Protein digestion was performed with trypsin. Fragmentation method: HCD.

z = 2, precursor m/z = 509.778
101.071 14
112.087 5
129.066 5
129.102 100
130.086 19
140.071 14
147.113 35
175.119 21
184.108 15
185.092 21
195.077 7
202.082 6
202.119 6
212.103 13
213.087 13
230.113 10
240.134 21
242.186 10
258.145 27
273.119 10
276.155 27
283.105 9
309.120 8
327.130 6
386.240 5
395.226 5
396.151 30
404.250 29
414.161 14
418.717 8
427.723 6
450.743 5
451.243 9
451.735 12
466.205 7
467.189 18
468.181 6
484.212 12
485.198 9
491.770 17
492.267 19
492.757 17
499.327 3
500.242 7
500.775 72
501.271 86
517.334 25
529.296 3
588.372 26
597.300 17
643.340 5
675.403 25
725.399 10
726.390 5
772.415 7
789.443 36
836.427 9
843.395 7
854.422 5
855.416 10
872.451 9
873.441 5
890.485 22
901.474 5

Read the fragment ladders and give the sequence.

The precursor appears at m/z 509.778 with charge 2+; its neutral mass is 1017.541 Da.

Here is the y series, read from the C-terminus and starting from water plus a proton (19.018):
y1 147.113: +128.095 = K
y2 276.155: +129.042 = E
y3 404.250: +128.095 = K
y4 517.334: +113.084 = L/I
y5 588.372: +71.038 = A
y6 675.403: +87.031 = S
y7 789.443: +114.040 = N
y8 890.485: +101.042 = T
From the last y ion to the whole peptide (MH+): 128.06 = Q

In the b series, reading runs from the N-terminus and begins at a proton (1.007):
b2 230.113: +229.106 = a gap that fits Q + T (order open)
b 872.451: +642.338 = an open gap
MH+ minus water minus the last b ion: 128.09 = K

So the match is QTNSALKEK, and its mass works out to 1017.545 Da. Note that the steps do not separate L from I.

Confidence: very high, 99%
Peak assignments:
129.102: y1-H2O
501.271: parent-NH3 2+
500.775: parent-H2O 2+
789.443: y7
147.113: y1
404.250: y3
276.155: y2
258.145: y2-H2O
588.372: y5
517.334: y4
675.403: y6
890.485: y8
130.086: y1-NH3
597.300: b6-H2O
414.161: b4-NH3
101.071: a1
213.087: b2-NH3
212.103: b2-H2O
484.212: b5-H2O
242.186: internal-LK
230.113: b2
725.399: b7-H2O
855.416: b8-NH3
273.119: internal-NSA
485.198: b5-NH3
872.451: b8
772.415: y7-NH3
327.130: b3-NH3
427.723: b8-H2O 2+
202.119: a2
202.082: internal-NS
386.240: y3-H2O
395.226: y7 2+
499.327: y4-H2O